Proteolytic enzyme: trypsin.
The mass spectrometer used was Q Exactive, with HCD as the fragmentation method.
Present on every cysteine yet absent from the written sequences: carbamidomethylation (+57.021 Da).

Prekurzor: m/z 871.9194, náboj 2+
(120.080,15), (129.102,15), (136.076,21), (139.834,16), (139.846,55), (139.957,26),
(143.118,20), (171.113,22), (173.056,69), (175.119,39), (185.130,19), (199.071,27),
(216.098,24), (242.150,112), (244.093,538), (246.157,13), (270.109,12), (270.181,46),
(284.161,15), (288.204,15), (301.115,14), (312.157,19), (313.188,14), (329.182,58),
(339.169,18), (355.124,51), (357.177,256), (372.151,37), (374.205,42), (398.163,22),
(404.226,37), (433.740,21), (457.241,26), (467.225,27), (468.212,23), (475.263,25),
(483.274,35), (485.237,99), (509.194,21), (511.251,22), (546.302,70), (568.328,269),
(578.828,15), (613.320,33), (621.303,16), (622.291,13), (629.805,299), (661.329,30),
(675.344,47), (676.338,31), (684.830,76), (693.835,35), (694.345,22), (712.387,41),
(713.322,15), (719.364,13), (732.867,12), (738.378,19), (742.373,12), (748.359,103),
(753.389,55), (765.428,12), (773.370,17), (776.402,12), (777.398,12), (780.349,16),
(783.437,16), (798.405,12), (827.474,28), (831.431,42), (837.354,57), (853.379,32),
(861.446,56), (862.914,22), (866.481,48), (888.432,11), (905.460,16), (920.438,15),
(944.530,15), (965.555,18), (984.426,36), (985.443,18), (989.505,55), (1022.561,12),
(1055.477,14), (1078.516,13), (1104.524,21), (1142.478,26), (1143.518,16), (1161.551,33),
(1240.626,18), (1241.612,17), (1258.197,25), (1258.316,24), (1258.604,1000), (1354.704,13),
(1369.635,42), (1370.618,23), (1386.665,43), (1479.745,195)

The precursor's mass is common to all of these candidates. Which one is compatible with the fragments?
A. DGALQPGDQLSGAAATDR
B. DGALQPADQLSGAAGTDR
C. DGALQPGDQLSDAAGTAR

Answer: C
Matched fragment ions of the b and y series: 15 for A, 10 for B and 19 for C.

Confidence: almost certain
Annotation: 173.056 is b(2), 175.119 is y(1), 185.130 is internal AL, 216.098 is a(3), 242.150 is internal LQ, 244.093 is b(3), 246.157 is y(2), 270.109 is internal PGD, 301.115 is internal GDQ, 313.188 is internal ALQ, 329.182 is a(4), 339.169 is b(4)-H2O, 357.177 is b(4), 404.226 is y(4), 457.241 is a(5), 467.225 is b(5)-H2O, 468.212 is b(5)-NH3, 475.263 is y(5), 485.237 is b(5), 511.251 is internal PGDQL, 546.302 is y(6), 621.303 is b(7)-H2O, 629.805 is y(13)(2+), 661.329 is y(7), 684.830 is y(14)-H2O(2+), 693.835 is y(14)(2+), 748.359 is y(8), 861.446 is y(9), 862.914 is precursor-H2O(2+), 989.505 is y(10), 1104.524 is y(11), 1161.551 is y(12), 1258.604 is y(13), 1369.635 is y(14)-NH3, 1386.665 is y(14)